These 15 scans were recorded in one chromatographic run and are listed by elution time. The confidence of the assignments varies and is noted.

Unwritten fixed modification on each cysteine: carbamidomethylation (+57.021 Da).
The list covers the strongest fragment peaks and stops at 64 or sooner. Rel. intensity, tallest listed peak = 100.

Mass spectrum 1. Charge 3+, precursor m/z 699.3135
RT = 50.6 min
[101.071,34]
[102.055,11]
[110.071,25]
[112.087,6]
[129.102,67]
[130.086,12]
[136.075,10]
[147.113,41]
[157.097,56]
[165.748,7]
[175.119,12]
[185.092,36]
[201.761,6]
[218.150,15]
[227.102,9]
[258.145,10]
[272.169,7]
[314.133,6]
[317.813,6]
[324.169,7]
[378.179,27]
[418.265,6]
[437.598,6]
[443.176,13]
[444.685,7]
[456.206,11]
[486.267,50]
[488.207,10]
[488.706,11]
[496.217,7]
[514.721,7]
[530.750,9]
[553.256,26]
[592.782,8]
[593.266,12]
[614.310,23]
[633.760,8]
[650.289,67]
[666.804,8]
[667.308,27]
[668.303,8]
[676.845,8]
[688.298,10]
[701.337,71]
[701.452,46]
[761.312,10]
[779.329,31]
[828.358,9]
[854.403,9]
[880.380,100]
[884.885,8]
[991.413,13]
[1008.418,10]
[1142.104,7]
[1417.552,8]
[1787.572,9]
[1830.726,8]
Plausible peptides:
  SPEEKQEM(+15.99)LQTEGSQCAK: 99%
Mods: oxidation on M8
Calculated mass: 2094.9198 Da
Stretches of unproven order: S1-P2, K5-E7, L9-Q10, S14-Q15
Explained peaks: 101.071 is immonium Q, 102.055 is immonium E, 129.102 is y1-H2O, 130.086 is y1-NH3, 147.113 is y1, 157.097 is a2, 185.092 is b2, 218.150 is y2, 227.102 is PE internal, 258.145 is EK internal, 314.133 is b3, 378.179 is y3, 443.176 is b4, 488.207 is b8++, 488.706 is b8++ 13C, 496.217 is y9-NH3++, 553.256 is b5-H2O, 593.266 is y5, 650.289 is y6, 761.312 is y7-H2O, 779.329 is y7, 828.358 is b7, 880.380 is y8, 991.413 is y9-NH3

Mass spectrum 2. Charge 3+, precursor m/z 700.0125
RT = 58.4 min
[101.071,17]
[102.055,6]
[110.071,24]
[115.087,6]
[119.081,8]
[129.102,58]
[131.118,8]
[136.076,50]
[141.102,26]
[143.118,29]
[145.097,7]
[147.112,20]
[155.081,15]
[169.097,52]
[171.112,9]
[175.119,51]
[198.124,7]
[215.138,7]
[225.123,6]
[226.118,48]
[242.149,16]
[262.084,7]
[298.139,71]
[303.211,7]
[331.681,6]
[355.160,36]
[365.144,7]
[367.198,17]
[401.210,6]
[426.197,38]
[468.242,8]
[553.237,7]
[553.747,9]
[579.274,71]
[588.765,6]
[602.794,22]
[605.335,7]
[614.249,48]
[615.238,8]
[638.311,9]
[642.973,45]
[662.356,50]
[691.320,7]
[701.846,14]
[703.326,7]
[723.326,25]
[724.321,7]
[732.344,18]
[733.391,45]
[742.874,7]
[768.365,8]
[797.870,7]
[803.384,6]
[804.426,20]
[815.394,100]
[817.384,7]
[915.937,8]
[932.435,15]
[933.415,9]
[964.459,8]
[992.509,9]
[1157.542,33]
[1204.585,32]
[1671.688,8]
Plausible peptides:
  VAPAEPQEAPDSTAAGGSASKR picked at isotope +1: 90%
Mods: none
Calculated mass: 2096.0134 Da
Stretches of unproven order: V1-A2, P3-E5, P6-E8, P10-D11, S12-T13, G17-S20
Explained peaks: 101.071 is immonium Q, 102.055 is immonium E, 143.118 is a2, 171.112 is b2, 175.119 is y1, 298.139 is PAE internal, 303.211 is y2, 331.681 is y7++, 355.160 is EPQ internal, 367.198 is y8++, 426.197 is AEPQ internal, 468.242 is b5, 602.794 is y13++, 605.335 is y6, 638.311 is y14++, 642.973 is y20+++, 662.356 is y7, 733.391 is y8, 804.426 is y9, 815.394 is y17++, 992.509 is y11, 1204.585 is y13

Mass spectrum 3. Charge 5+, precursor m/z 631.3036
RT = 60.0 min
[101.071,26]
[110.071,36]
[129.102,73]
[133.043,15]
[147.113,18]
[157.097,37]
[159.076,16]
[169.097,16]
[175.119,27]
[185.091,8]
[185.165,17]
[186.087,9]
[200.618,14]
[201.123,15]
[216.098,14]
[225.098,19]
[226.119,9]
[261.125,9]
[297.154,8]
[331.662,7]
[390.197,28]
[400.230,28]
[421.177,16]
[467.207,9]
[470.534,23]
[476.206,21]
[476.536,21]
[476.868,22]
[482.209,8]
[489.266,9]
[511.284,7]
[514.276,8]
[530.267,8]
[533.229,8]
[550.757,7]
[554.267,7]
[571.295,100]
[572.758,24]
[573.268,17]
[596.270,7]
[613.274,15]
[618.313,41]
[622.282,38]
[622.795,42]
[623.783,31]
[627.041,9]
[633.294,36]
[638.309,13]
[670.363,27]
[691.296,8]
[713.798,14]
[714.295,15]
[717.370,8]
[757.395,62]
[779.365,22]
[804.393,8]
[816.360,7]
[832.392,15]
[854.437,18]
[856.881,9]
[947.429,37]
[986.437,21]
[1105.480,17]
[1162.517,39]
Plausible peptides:
  QAFHSHPGTHCPSPAVKDPNTQSVGNPQR picked at isotope +1: 85%
  something unlisted: 15%
Mods: only the fixed ones
Calculated mass: 3150.4802 Da
Stretches of unproven order: Q1-H10, C11-S13, P14-Q22, P27-Q28
Explained peaks: 101.071 is a1, 110.071 is immonium H, 133.043 is immonium C(cam), 175.119 is y1, 200.618 is y3++, 400.230 is y3, 467.207 is b4-NH3, 482.209 is b13+++, 511.284 is PAVKD internal, 514.276 is y4, 550.757 is b10++, 554.267 is y5-NH3, 571.295 is y5, 670.363 is y6, 691.296 is b6-NH3, 714.295 is b13-NH3++, 757.395 is y7, 854.437 is y16++

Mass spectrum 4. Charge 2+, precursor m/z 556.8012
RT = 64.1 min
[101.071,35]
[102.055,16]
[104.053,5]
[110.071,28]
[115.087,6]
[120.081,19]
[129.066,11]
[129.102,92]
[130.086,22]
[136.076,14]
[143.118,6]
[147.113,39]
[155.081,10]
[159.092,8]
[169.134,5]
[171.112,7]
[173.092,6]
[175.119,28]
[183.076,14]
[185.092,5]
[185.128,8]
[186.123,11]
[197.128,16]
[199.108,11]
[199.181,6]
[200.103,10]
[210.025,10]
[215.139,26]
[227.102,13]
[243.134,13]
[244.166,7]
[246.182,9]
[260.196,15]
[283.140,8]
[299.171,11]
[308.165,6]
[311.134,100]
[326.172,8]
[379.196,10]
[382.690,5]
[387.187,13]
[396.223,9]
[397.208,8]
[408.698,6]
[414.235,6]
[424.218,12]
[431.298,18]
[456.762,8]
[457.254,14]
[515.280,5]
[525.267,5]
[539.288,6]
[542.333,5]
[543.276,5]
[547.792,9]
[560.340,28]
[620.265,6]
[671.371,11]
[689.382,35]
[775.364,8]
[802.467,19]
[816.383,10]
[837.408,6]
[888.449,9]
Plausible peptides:
  (-17.03)-QAQLEEGKVK: 99%
Mods: cyclisation to pyroglutamate on the N-terminus
Calculated mass: 1111.5873 Da
Stretches of unproven order: Q1-A2, G7-K8
Explained peaks: 101.071 is immonium Q, 102.055 is immonium E, 129.102 is y1-H2O, 130.086 is y1-NH3, 147.113 is y1, 155.081 is a2, 183.076 is b2, 246.182 is y2, 283.140 is a3, 311.134 is b3, 396.223 is a4, 414.235 is EGKV internal, 424.218 is b4, 431.298 is y4, 456.762 is y8-H2O++, 457.254 is y8-NH3++, 542.333 is y5-H2O, 547.792 is p-H2O++, 560.340 is y5, 671.371 is y6-H2O, 689.382 is y6, 802.467 is y7

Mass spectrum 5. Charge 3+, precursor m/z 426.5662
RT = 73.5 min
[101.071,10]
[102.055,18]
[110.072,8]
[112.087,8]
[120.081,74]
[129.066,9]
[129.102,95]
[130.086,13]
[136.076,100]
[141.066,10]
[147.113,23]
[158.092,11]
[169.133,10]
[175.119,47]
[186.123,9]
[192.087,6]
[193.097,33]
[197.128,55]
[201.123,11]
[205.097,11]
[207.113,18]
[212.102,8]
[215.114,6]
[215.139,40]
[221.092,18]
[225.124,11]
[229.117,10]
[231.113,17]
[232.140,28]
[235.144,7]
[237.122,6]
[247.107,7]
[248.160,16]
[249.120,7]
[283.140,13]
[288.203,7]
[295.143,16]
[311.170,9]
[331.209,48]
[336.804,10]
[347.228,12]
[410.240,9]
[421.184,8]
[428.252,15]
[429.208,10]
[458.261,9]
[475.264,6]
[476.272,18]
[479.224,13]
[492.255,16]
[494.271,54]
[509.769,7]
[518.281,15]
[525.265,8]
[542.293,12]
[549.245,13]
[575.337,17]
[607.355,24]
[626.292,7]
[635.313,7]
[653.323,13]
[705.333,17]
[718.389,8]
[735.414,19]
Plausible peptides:
  ELN(+0.98)GKQIYVGR: 99%
Mods: deamidation on N3
Calculated mass: 1276.6776 Da
Stretches of unproven order: E1-L2, N3-K5
Explained peaks: 101.071 is immonium Q, 102.055 is a1, 112.087 is immonium R-NH3, 136.076 is immonium Y, 158.092 is y1-NH3, 175.119 is y1, 215.114 is y2-NH3, 215.139 is a2, 225.124 is b2-H2O, 232.140 is y2, 331.209 is y3, 429.208 is N(+0.98)GKQ internal, 494.271 is y4, 509.769 is y9-NH3++, 518.281 is y9++, 525.265 is b5-H2O, 607.355 is y5, 653.323 is b6-H2O, 718.389 is y6-NH3, 735.414 is y6

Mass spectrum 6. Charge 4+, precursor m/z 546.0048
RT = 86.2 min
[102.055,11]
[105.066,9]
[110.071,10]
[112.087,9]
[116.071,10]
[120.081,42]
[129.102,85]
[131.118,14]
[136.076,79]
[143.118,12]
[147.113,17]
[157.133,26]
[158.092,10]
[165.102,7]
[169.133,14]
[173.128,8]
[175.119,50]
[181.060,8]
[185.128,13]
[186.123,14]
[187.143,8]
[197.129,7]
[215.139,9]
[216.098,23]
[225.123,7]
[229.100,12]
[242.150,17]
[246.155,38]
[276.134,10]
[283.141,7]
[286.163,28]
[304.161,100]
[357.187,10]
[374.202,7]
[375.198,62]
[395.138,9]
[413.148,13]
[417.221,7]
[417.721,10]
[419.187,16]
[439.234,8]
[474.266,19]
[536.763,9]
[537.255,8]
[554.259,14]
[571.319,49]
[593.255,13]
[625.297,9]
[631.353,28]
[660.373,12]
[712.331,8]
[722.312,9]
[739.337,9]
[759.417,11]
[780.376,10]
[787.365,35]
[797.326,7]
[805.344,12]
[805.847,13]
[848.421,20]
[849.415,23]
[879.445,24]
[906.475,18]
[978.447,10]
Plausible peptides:
  KFYDANYDGKEYDPVEAR picked at isotope +1: 90%
Mods: none
Calculated mass: 2178.9858 Da
Stretches of unproven order: K1-Y3, Y7-K10, Y12-D13
Explained peaks: 102.055 is immonium E, 112.087 is immonium R-NH3, 120.081 is immonium F, 136.076 is immonium Y, 158.092 is y1-NH3, 169.133 is PV-CO internal, 175.119 is y1, 186.123 is GK internal, 197.129 is PV internal, 246.155 is y2, 286.163 is y5++, 357.187 is y3-H2O, 375.198 is y3, 439.234 is b3, 474.266 is y4, 554.259 is b4, 571.319 is y5, 625.297 is b5, 712.331 is y12-H2O++, 722.312 is b6-NH3, 739.337 is b6, 805.344 is b13++, 805.847 is b13++ 13C, 849.415 is y7, 978.447 is y8

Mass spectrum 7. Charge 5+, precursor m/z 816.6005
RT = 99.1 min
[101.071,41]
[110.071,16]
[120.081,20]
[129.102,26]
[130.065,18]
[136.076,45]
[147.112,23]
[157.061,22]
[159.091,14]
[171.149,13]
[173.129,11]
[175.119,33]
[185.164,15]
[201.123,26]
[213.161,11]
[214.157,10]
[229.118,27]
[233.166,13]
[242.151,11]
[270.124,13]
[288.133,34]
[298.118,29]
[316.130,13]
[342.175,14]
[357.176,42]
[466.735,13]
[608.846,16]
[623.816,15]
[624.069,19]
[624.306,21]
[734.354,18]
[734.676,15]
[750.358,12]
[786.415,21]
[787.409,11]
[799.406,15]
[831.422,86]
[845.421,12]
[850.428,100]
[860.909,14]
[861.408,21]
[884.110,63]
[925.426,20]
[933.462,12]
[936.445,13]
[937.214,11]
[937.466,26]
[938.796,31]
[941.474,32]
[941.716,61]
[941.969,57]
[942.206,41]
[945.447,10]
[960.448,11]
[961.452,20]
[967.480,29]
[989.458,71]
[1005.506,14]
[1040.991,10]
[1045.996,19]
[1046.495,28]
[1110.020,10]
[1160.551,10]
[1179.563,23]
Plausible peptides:
  EWPQTHQASISYTGPTERPPNEPEETPVQRPSLYR picked at isotope +1: 35%
  EWPQTHQASISYTGPTERPPN(+0.98)EPEETPVQRPSLYR: 20%
  something unlisted: 45%
Explained peaks, taking the likeliest candidate: 101.071 is immonium Q, 110.071 is immonium H, 136.076 is immonium Y, 159.091 is immonium W, 175.119 is y1, 288.133 is a2, 298.118 is b2-H2O, 316.130 is b2, 357.176 is TGPT internal, 608.846 is y10++, 786.415 is y13++, 831.422 is y21+++, 850.428 is y22+++, 884.110 is y23+++, 967.480 is y25+++, 1160.551 is b10-H2O

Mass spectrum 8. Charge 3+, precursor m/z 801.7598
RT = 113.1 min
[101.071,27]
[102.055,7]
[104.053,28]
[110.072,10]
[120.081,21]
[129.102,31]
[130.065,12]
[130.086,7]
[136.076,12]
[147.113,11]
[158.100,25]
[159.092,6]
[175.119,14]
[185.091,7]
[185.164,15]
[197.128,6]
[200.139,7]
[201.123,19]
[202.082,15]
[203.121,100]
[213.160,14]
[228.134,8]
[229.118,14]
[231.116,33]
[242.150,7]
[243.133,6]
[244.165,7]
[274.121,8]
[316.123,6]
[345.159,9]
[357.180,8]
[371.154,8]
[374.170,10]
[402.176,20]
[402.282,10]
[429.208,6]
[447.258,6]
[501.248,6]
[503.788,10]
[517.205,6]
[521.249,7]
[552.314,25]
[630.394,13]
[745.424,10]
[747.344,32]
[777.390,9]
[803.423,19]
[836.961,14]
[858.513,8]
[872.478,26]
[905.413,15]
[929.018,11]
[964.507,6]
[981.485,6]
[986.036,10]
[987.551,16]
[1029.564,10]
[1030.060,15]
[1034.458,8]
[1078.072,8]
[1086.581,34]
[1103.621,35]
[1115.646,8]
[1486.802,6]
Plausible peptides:
  MVNSNLASVEELKEIDVEVRK picked at isotope +1: 90%
Mods: none
Calculated mass: 2401.2523 Da
Stretches of unproven order: M1-V2, S8-V9, E10-L12, V17-E18, V19-R20
Explained peaks: 102.055 is immonium E, 104.053 is immonium M, 129.102 is y1-H2O, 130.086 is y1-NH3, 147.113 is y1, 203.121 is a2, 231.116 is b2, 316.123 is NSN internal, 345.159 is b3, 402.282 is y3, 429.208 is NSNL internal, 630.394 is y5, 745.424 is y6, 836.961 is y14++, 858.513 is y7, 872.478 is y15++, 929.018 is y16++, 986.036 is y17++, 987.551 is y8, 1029.564 is y18++, 1030.060 is y18++ 13C, 1078.072 is y19-NH3++, 1086.581 is y19++, 1115.646 is y9, 1486.802 is y12

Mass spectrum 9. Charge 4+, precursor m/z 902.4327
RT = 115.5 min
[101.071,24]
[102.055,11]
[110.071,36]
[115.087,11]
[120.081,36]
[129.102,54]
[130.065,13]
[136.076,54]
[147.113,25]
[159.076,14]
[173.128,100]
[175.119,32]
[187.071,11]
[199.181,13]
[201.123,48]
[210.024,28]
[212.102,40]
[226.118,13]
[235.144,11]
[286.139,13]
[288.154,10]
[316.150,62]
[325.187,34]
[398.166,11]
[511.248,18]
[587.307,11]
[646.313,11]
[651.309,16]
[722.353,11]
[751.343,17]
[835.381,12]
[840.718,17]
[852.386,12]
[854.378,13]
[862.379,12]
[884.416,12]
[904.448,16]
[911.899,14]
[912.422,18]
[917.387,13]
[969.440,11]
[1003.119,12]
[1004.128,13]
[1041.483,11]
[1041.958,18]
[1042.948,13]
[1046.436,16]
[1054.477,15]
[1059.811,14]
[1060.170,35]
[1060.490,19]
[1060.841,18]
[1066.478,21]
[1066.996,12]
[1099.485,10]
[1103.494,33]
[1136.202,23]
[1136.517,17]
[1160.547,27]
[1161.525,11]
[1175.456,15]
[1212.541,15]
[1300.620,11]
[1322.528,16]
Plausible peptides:
  TVDLGLTGNHGVVHPSLADSANKFEENTYCFGR picked at isotope +1: 80%
  TVDLGLTGN(+0.98)HGVVHPSLADSANKFEENTYCFGR: 5%
  something unlisted: 15%
Explained peaks, taking the likeliest candidate: 102.055 is immonium E, 110.071 is immonium H, 120.081 is immonium F, 136.076 is immonium Y, 159.076 is TG internal, 173.128 is a2, 175.119 is y1, 187.071 is AD internal, 201.123 is b2, 286.139 is DLG internal, 288.154 is a3, 316.150 is b3, 912.422 is y24+++, 917.387 is y7, 969.440 is y26+++, 1003.119 is y27+++, 1046.436 is y8, 1059.811 is y29+++, 1103.494 is y19++, 1175.456 is y9, 1212.541 is y21-H2O++, 1322.528 is y10

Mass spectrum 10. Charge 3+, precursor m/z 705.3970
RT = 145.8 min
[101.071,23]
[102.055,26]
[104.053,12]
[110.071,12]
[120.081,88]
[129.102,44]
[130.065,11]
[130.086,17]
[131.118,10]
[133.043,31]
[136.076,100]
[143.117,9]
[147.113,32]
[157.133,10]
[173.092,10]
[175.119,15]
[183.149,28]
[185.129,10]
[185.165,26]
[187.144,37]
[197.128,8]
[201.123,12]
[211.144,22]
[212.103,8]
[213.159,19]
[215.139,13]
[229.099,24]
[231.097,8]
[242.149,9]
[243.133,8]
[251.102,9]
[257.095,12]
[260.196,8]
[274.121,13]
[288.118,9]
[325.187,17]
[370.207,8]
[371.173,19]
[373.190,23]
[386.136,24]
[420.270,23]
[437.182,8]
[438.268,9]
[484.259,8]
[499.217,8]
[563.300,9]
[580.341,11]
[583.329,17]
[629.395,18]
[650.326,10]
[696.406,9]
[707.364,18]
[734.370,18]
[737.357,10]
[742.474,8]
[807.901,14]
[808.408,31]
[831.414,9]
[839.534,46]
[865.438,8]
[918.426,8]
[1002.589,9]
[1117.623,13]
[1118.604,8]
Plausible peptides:
  VLCPIIQTADYPINLAAIK picked at isotope +1: 90%
Mods: only the fixed ones
Calculated mass: 2112.1653 Da
Stretches of unproven order: V1-L2, P4-I5, Q7-A9, N14-A17
Explained peaks: 101.071 is immonium Q, 129.102 is y1-H2O, 130.086 is y1-NH3, 133.043 is immonium C(cam), 136.076 is immonium Y, 147.113 is y1, 185.165 is a2, 213.159 is b2, 260.196 is y2, 288.118 is TAD internal, 325.187 is PIN internal, 370.207 is NLAA internal, 371.173 is LCP internal, 373.190 is b3, 420.270 is y8++, 438.268 is PINL internal, 484.259 is LCPI internal, 580.341 is PINLAA internal, 583.329 is b5, 629.395 is y6, 696.406 is b6, 742.474 is y7, 839.534 is y8, 1002.589 is y9, 1117.623 is y10

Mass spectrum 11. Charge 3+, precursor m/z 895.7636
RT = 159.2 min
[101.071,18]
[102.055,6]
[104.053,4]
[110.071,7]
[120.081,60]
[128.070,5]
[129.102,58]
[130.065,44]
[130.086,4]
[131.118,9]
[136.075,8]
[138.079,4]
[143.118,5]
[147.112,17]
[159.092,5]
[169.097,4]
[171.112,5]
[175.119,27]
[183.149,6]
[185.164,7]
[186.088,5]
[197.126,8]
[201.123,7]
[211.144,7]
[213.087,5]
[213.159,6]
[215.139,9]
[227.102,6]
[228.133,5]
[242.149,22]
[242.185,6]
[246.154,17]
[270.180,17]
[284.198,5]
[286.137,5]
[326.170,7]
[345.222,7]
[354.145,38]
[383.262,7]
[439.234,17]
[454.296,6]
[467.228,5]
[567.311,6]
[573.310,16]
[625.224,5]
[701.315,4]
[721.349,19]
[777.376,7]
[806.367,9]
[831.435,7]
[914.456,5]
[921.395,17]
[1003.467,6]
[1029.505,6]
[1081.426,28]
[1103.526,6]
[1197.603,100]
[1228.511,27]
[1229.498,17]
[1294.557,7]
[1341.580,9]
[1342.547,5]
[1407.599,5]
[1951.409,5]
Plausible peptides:
  LQTGFTEPEVLQIFCDTCEAVAR picked at isotope +1: 90%
Mods: only the fixed ones
Calculated mass: 2683.2622 Da
Stretches of unproven order: L1-Q2, T3-E7, P8-E9, V10-Q12, T17-A20
Explained peaks: 101.071 is immonium Q, 102.055 is immonium E, 120.081 is immonium F, 143.118 is AV-CO internal, 171.112 is AV internal, 175.119 is y1, 185.164 is VL-CO internal, 213.159 is VL internal, 227.102 is EP internal, 242.149 is b2, 246.154 is y2, 326.170 is b3-NH3, 345.222 is y3, 454.296 is VLQI internal, 567.311 is PEVLQ internal, 777.376 is b7, 806.367 is y7, 921.395 is y8, 1003.467 is b9, 1081.426 is y9, 1197.603 is b11-H2O, 1228.511 is y10, 1341.580 is y11

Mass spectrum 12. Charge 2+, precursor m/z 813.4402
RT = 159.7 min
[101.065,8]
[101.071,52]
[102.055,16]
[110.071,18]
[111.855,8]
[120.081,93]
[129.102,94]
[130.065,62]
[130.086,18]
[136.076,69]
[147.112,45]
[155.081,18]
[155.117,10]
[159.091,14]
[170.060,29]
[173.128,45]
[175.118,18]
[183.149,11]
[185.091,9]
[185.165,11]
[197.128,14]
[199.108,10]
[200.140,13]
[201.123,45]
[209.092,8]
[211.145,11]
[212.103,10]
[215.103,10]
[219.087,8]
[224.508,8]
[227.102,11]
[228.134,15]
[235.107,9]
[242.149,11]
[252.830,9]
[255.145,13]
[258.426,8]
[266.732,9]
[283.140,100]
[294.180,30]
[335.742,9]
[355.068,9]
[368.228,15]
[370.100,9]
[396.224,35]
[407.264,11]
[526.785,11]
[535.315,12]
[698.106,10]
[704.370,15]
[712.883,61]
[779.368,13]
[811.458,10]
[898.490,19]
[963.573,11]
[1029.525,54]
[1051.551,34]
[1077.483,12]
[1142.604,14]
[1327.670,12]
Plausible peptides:
  VTPGQLMSYIQLFK picked at isotope +1: 90%
Mods: none
Calculated mass: 1623.8695 Da
Stretches of unproven order: V1-T2, P3-L6, Y9-I10
Explained peaks: 101.071 is immonium Q, 120.081 is immonium F, 129.102 is y1-H2O, 130.086 is y1-NH3, 136.076 is immonium Y, 147.112 is y1, 173.128 is a2, 201.123 is b2, 283.140 is PGQ internal, 294.180 is y2, 396.224 is PGQL internal, 407.264 is y3, 535.315 is y4, 704.370 is y12-NH3++, 712.883 is y12++, 811.458 is y6, 898.490 is y7, 1029.525 is y8

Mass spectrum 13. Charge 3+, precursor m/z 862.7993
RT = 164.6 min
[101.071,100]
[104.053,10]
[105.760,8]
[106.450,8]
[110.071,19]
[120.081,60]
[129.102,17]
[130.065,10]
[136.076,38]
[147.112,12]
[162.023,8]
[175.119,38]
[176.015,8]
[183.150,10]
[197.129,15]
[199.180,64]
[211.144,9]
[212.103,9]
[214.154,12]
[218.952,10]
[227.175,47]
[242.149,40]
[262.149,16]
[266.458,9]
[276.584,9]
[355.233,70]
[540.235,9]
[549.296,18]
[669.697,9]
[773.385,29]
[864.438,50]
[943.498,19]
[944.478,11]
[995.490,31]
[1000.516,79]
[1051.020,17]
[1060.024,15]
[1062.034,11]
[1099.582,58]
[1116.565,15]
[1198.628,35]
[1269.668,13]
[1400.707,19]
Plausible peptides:
  LLQLQ(+0.98)NFNTLMAVVGGLSHSSISR: 60%
  LLQLQN(+0.98)FNTLMAVVGGLSHSSISR: 15%
  LLQLQNFN(+0.98)TLMAVVGGLSHSSISR: 15%
Explained peaks, taking the likeliest candidate: 101.071 is immonium Q, 104.053 is immonium M, 110.071 is immonium H, 120.081 is immonium F, 175.119 is y1, 199.180 is a2, 214.154 is LQ-CO internal, 227.175 is b2, 242.149 is LQ internal, 262.149 is y2, 355.233 is b3, 549.296 is y5, 773.385 is y7, 943.498 is y9, 995.490 is y19++, 1000.516 is y10, 1051.020 is y20-H2O++, 1060.024 is y20++, 1099.582 is y11, 1116.565 is y21++, 1198.628 is y12, 1269.668 is y13, 1400.707 is y14

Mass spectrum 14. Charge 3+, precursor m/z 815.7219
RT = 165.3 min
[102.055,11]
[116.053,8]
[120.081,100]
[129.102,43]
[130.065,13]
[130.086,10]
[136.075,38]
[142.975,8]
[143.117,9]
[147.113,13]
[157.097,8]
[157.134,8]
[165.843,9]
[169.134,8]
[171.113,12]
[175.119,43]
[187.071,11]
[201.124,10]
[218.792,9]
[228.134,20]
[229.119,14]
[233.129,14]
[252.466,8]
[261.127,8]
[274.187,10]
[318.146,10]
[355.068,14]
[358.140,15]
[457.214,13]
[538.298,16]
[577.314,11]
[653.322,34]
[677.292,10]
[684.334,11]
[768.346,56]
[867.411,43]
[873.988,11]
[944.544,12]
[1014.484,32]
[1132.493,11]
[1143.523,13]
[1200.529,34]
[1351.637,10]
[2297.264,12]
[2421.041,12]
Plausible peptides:
  AGVPMEVMGLM(+15.99)LGEFVDDYTVR: 60%
  AGVPMEVM(+15.99)GLMLGEFVDDYTVR: 30%
Explained peaks, taking the likeliest candidate: 102.055 is immonium E, 120.081 is immonium F, 129.102 is GV-CO internal, 136.075 is immonium Y, 143.117 is GL-CO internal, 157.097 is GV internal, 171.113 is GL internal, 175.119 is y1, 187.071 is GE internal, 201.124 is TV internal, 228.134 is b3, 229.119 is EV internal, 233.129 is LM(+15.99)-CO internal, 261.127 is LM(+15.99) internal, 274.187 is y2, 318.146 is GLM(+15.99) internal, 358.140 is PME internal, 538.298 is y4, 653.322 is y5, 684.334 is b7, 768.346 is y6, 867.411 is y7, 1014.484 is y8, 1132.493 is b11, 1143.523 is y9, 1200.529 is y10

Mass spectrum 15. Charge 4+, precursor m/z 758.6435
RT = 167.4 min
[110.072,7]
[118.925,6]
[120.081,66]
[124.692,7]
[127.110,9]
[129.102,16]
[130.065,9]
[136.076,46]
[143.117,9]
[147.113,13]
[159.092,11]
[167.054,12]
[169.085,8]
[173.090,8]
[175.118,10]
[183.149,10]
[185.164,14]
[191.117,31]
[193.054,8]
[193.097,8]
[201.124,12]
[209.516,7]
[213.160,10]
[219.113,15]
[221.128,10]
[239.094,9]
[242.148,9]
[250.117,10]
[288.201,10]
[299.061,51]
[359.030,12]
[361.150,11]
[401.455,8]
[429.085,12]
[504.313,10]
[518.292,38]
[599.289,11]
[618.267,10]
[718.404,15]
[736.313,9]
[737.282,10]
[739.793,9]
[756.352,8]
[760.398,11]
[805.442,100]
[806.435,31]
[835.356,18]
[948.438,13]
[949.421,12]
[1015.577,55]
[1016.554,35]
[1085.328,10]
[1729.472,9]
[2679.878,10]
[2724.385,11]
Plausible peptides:
  AFADAMEVIPSTLAENAGLNPISTVTELR picked at isotope +1: 85%
  something unlisted: 15%
Mods: none
Calculated mass: 3029.5380 Da
Stretches of unproven order: A1-F2, A3-V8, P10-N20, P21-I22, T24-V25, T26-E27
Explained peaks: 120.081 is immonium F, 175.118 is y1, 185.164 is VI-CO internal, 191.117 is a2, 201.124 is IS internal, 213.160 is VI internal, 219.113 is b2, 242.148 is AGL internal, 288.201 is y2, 518.292 is y4, 718.404 is y6, 805.442 is y7, 835.356 is b8, 948.438 is b9, 1015.577 is y9, 2724.385 is y26-NH3

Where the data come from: Organism(s): Homo sapiens. Conditions of this sample: strain: primary erythroid progenitor (CFU-E) cells; material: whole cell lysate; clinical group: healthy donor; treatment: unstimulated, growth factor deprived; method: label-free LC-MS/MS, Q Exactive. Proteins were subjected to digestion with trypsin. Ion dissociation was performed by HCD.